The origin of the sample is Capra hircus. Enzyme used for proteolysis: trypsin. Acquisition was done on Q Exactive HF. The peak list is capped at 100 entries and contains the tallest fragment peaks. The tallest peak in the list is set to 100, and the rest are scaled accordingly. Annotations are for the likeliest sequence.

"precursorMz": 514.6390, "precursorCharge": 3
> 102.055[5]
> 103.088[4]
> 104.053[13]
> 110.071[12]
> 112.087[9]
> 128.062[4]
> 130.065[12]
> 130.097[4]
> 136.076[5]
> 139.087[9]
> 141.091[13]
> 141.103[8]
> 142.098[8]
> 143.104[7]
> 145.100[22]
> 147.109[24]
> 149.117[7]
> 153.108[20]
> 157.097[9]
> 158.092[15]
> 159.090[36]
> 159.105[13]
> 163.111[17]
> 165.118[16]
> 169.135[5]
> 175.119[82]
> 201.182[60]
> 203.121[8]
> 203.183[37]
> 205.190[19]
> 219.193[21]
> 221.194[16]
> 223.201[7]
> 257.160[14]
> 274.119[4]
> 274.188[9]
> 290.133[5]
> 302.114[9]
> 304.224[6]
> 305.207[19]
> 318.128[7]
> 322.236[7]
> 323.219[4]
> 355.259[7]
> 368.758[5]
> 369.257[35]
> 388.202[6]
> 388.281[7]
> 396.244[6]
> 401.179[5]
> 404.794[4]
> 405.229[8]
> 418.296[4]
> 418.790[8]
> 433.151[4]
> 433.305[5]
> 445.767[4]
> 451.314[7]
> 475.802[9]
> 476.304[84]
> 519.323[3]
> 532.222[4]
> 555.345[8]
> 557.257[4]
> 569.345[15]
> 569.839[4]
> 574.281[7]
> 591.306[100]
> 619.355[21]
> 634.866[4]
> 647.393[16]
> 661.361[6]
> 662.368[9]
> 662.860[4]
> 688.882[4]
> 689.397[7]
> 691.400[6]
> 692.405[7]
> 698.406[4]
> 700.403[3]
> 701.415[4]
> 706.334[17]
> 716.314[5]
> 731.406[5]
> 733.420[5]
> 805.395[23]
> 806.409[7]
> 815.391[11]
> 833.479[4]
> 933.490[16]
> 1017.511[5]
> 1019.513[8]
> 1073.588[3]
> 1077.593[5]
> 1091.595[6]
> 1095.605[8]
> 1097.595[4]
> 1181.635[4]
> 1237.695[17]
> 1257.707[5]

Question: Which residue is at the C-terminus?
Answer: Arginine (R)

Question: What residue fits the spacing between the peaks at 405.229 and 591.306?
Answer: gap=186.077; residue=tryptophan (W); residue mass=186.079

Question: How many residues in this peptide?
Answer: The peptide has 7 residues.

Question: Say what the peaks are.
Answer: 175.119 [y1 +R] | 274.188 [y2 +V] | 405.229 [y3 +M] | 203.121 [y3++] | 591.306 [y4 +W] | 706.334 [y5 +D] | 805.395 [y6 +V] | 369.257 [b1++ +(itraq8)-K(itraq8)] | 418.790 [b2++ +V] | 476.304 [b3++ +D] | 569.345 [b4++ +W] | 634.866 [b5++ +M] | 158.092 [y1-NH3] | 257.160 [y2-NH3] | 388.202 [y3-NH3] | 574.281 [y4-NH3] | 401.179 [internal VDW] | 433.151 [internal DWM] | 532.222 [internal VDWM] | 104.053 [Imm-M] | 112.087 [Imm-R-NH3] | 159.090 [Imm-W]

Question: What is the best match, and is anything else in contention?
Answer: (itraq8)-K(itraq8)VDWMVR
Confidence: near certain